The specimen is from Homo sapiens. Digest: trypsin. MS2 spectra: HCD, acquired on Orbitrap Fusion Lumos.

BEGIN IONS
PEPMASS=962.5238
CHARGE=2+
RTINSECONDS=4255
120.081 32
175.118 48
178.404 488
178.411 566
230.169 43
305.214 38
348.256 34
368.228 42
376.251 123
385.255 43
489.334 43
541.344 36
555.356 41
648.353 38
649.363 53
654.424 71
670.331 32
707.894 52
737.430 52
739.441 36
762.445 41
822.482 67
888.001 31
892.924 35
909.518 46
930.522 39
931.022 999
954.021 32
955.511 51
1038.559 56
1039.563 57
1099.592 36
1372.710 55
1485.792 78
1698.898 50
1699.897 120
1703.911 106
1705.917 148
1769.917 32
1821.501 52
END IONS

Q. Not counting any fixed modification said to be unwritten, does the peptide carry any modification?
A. Yes. Modification(s): a TMTpro tag on the N-terminus, carbamidomethylation on C3 and oxidation on M7.

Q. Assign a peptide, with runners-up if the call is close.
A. (+304.21)-ALC(+57.02)LFEM(+15.99)PTGVPLR
P(correct): 99%

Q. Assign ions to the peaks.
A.
* 120.081 = imm(F)
* 175.118 = y1
* 305.214 = cleaved tag
* 348.256 = a1
* 368.228 = y3-NH3
* 376.251 = b1
* 385.255 = y3
* 489.334 = b2
* 541.344 = y5
* 649.363 = b3
* 739.441 = y7
* 762.445 = b4
* 822.482 = y8-CH4SO
* 909.518 = b5
* 930.522 = prec-CH4SO 2+
* 1038.559 = b6
* 1039.563 = b6 iso1

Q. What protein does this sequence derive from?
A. Diamine oxidase [copper-containing] (AOC1, P19801), residues 415 to 428.

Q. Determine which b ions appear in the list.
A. b1, b2, b3, b4, b5 and b6.